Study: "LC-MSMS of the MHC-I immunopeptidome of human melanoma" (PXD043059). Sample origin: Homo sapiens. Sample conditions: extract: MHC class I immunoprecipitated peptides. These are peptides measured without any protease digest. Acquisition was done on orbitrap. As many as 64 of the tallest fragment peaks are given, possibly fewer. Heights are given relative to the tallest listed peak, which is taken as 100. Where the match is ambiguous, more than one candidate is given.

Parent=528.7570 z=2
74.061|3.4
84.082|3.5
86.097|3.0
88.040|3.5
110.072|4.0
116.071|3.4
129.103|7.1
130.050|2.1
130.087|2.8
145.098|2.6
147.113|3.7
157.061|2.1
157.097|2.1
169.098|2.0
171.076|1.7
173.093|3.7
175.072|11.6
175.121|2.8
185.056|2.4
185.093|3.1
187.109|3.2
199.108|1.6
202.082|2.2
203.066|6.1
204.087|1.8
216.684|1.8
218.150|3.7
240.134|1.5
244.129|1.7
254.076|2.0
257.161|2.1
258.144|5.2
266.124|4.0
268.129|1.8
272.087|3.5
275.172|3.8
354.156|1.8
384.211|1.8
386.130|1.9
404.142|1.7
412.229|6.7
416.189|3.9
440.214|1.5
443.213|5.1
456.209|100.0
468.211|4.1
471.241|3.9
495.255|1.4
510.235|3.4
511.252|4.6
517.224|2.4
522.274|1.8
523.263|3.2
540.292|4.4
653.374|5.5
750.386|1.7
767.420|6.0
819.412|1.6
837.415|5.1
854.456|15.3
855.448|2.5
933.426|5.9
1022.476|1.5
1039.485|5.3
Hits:
1. DSSNLQHQK 99%
Modified residues: none | Formula: C42H69N15O17 | Calculated monoisotopic mass: 1055.4996 Da | Explained intensity: 38% | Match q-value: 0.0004 | Taxon: Homo sapiens
Interpreted peaks:
* 84.082 = imm. K-NH3
* 86.097 = imm. L/I
* 88.040 = a1
* 110.072 = imm. H
* 129.103 = y1-H2O
* 130.087 = y1-NH3
* 147.113 = y1
* 175.072 = a2
* 185.056 = b2-H2O
* 203.066 = b2
* 257.161 = y2-H2O
* 258.144 = y2-NH3
* 272.087 = b3-H2O
* 275.172 = y2
* 384.211 = y6++
* 386.130 = b4-H2O
* 404.142 = b4
* 412.229 = y3
* 471.241 = y8++
* 517.224 = b5
* 523.263 = y4-NH3
* 540.292 = y4
* 653.374 = y5
* 750.386 = y6-NH3
* 767.420 = y6
* 837.415 = y7-NH3
* 854.456 = y7